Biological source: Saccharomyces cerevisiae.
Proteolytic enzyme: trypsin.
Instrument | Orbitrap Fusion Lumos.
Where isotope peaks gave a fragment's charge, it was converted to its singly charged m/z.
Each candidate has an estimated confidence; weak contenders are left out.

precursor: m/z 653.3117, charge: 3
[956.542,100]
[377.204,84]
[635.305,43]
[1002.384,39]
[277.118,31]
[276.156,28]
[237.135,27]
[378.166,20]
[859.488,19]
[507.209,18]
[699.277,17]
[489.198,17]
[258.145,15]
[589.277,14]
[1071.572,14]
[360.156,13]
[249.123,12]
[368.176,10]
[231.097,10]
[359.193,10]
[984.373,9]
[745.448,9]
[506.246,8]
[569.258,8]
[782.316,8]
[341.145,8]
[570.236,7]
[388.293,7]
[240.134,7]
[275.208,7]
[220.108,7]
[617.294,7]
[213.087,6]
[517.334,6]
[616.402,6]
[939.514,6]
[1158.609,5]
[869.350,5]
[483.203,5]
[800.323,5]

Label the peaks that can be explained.
275.21 y2 +KK, 388.29 y3 +I, 517.33 y4 +E, 616.40 y5 +V, 745.45 y6 +E, 859.49 y7 +N, 956.54 y8 +P, 1071.57 y9 +D, 1158.61 y10 +S, 237.14 b2 +VH, 368.18 b3 +M, 483.20 b4 +D, 570.24 b5 +S, 699.28 b6 +E, 800.32 b7 +T, 1002.38 b9 +SD, 939.51 y8-NH3, 782.32 b7-H2O, 869.35 b8-H2O, 984.37 b9-H2O, 213.09 internal DP, 231.10 internal ET, 341.15 internal PNE, 569.26 internal PNEVE

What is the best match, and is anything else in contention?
{"VHMDSETSDPNEVEIKK": "99%"}

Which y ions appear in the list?
y2, y3, y4, y5, y6, y7, y8, y9 and y10.